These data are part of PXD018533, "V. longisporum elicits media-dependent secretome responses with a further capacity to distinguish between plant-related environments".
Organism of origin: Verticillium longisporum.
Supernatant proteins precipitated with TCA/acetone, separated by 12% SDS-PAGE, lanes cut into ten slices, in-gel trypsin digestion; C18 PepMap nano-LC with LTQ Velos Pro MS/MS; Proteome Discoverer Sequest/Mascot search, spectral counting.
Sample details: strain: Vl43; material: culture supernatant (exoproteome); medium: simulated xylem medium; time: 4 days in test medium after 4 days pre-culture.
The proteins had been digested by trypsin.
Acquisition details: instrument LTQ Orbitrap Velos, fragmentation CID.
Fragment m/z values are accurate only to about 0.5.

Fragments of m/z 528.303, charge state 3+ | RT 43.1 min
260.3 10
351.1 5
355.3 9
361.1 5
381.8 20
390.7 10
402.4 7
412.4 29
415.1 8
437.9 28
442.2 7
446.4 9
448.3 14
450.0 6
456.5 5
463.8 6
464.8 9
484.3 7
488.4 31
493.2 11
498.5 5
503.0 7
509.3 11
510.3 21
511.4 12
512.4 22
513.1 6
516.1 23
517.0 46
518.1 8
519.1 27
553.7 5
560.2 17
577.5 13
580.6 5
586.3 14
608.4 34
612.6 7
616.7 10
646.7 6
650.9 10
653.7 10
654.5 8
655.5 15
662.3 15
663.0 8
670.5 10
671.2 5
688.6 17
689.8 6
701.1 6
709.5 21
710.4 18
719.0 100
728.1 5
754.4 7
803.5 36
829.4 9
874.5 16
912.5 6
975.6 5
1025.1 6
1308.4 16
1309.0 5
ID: KLGLPVTADQNWIK, firm
Cleavages seen: 11 of 13; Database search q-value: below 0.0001; Residues whose order the peaks leave open: L2-L4
Interpreted peaks: 260.3 y(2); 355.3 b(7) 2+; 381.8 b(8)-H2O 2+; 390.7 b(8) 2+; 402.4 y(6) 2+; 412.4 b(4); 437.9 y(7) 2+; 446.4 y(3); 448.3 b(9) 2+; 488.4 y(8) 2+; 509.3 b(5); 512.4 b(10) 2+; 560.2 y(4); 577.5 y(10)-H2O 2+; 586.3 y(10) 2+; 608.4 b(6); 662.3 b(12) 2+ or y(12)-H2O 2+; 670.5 y(5)-H2O; 688.6 y(5); 709.5 b(7); 719.0 b(13) 2+; 728.1 y(13) 2+; 803.5 y(6); 874.5 y(7); 975.6 y(8)